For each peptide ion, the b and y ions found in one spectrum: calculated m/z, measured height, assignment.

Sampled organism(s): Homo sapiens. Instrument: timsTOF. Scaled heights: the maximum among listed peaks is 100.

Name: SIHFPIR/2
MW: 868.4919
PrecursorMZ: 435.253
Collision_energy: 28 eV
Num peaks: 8
288.2030 13 y2
338.1823 13 b3
385.2558 65 y3
485.2507 14 b4
532.3242 100 y4
582.3035 9 b5
669.3831 52 y5
782.4672 11 y6

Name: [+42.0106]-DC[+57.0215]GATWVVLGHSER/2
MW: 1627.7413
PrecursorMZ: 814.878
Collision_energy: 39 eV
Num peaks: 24
304.1616 16 y2
318.0754 17 b2
375.0969 37 b3
391.1936 21 y3
446.1340 42 b4
528.2525 27 y4
547.1817 59 b5
585.2739 66 y5
698.3580 77 y6
733.2610 50 b6
797.4265 100 y7
832.3294 14 b7
896.4948 61 y8
931.3978 42 b8
1044.4819 7 b9
1082.5741 32 y9
1101.5034 15 b10
1183.6218 29 y10
1238.5623 10 b11
1254.6589 11 y11
1311.6804 11 y12
1325.5944 8 b12
1454.6368 6 b13
1471.7111 12 y13

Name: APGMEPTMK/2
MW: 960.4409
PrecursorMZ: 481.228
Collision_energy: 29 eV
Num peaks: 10
226.1186 27 b3
278.1533 8 y2
379.2010 11 y3
476.2537 100 y4
486.2017 30 b5
605.2963 29 y5
684.3021 17 b7
736.3368 50 y6
793.3583 55 y7
890.4110 53 y8

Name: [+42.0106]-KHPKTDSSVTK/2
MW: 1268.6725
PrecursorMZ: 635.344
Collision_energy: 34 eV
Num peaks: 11
248.1605 73 y2
308.1717 83 b2
347.2289 49 y3
634.3671 49 b5
636.3199 55 y6
749.3940 22 b6
836.4261 24 b7
923.4581 62 b8
962.5153 100 y9
1022.5266 72 b9
1123.5742 23 b10

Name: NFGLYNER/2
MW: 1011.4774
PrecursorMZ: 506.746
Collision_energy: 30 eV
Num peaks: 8
262.1186 29 b2
304.1616 12 y2
319.1401 34 b3
418.2045 21 y3
581.2678 39 y4
694.3519 29 y5
751.3734 100 y6
898.4418 10 y7

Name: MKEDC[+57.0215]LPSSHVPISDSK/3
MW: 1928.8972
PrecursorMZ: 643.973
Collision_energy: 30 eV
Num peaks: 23
260.1427 37 b2
389.1853 17 b3
436.2038 27 y4
504.2122 30 b4
577.2960 100 y11^2
593.2550 42 b10^2
642.7892 22 b11^2
646.3406 42 y6
664.2429 14 b5
713.8534 39 y13^2
745.4091 21 y7
747.8576 18 b13^2
771.3669 46 y14^2
777.3270 31 b6
835.8881 28 y15^2
848.8871 34 b15^2
882.4680 36 y8
892.4031 23 b16^2
969.5000 28 y9
1056.5320 14 y10
1153.5847 29 y11
1185.5027 12 b10
1670.7690 9 y15

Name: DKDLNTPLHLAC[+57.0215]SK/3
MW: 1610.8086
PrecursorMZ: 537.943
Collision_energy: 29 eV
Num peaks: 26
244.1292 28 b2
358.1814 54 y6^2
359.1561 31 b3
394.1755 28 y3
449.2375 21 b8^2
463.2498 50 y8^2
465.2126 81 y4
472.2402 29 b4
513.7737 47 y9^2
517.7669 37 b9^2
570.7952 30 y10^2
574.3090 33 b10^2
578.2966 34 y5
586.2831 19 b5
627.3372 53 y11^2
684.8506 53 y12^2
687.3308 40 b6
715.3556 100 y6
733.3588 32 b13^2
784.3835 24 b7
828.4396 45 y7
897.4677 36 b8
925.4924 31 y8
1026.5400 19 y9
1034.5265 17 b9
1140.5830 23 y10